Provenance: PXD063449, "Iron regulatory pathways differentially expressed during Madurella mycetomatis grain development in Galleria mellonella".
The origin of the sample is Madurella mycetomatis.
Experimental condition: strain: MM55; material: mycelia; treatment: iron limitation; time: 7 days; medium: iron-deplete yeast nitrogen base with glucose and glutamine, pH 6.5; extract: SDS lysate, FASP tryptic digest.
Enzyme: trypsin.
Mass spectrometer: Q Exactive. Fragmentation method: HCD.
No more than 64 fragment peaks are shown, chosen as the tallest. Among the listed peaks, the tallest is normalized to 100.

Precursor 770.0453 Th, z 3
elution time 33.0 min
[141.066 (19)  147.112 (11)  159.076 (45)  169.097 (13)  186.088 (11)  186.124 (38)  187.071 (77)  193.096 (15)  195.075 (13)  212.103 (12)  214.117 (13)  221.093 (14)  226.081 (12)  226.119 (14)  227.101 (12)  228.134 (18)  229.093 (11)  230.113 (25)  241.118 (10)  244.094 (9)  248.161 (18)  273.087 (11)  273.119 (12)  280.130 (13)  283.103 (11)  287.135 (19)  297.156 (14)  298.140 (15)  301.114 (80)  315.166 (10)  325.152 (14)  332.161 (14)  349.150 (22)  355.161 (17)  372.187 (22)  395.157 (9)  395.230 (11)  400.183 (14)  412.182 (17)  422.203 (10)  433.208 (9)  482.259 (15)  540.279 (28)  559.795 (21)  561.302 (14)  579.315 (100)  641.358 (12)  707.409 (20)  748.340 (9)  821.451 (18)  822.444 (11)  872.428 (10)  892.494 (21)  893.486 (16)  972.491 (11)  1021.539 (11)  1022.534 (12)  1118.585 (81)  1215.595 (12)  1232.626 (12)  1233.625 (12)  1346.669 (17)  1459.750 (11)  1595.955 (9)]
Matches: {"GENVTQGYLNNPEANKPSFTK": "99%"}
Chemical formula: C100H154N28O35 | Monoisotopic mass: 2307.1131 Da | Error: +0.4 ppm | Explained intensity: 83% | From protein: Peroxisomal-coenzyme A synthetase (MMYC01_201116, A0A175WEN7) | Protein positions: 366-386 | Organism: Madurella mycetomatis | Measured neutral mass: 2307.114 Da
Explained peaks:
ion	m/z
y1+	147.112
a2+	159.076
int QG	186.088
int NV-CO	186.124
b2+	187.071
int GY-CO	193.096
int NP	212.103
int NV	214.117
int GY	221.093
int EN-H2O	226.081
int PE	227.101
int LN	228.134
int NN	229.093
int TQ	230.113
int EN	244.094
y2+	248.161
a3+	273.119
int PEA-H2O	280.130
b3-H2O+	283.103
int TQG	287.135
int NVT-H2O	297.156
int PEA	298.140
b3+	301.114
int NVT	315.166
int PSF	332.161
int QGY	349.150
a4+	372.187
y3+	395.230
b4+	400.183
int NPEA	412.182
int PSFT	433.208
y4+	482.259
int PEANK	540.279
y10++	559.795
y5-H2O+	561.302
y5+	579.315
y6+	707.409
y7+	821.451
y8+	892.494
y9+	1021.539
y9+ iso1	1022.534
y10+	1118.585
y11-NH3+	1215.595
y11+	1232.626
y11+ iso1	1233.625
y12+	1346.669
y13+	1459.750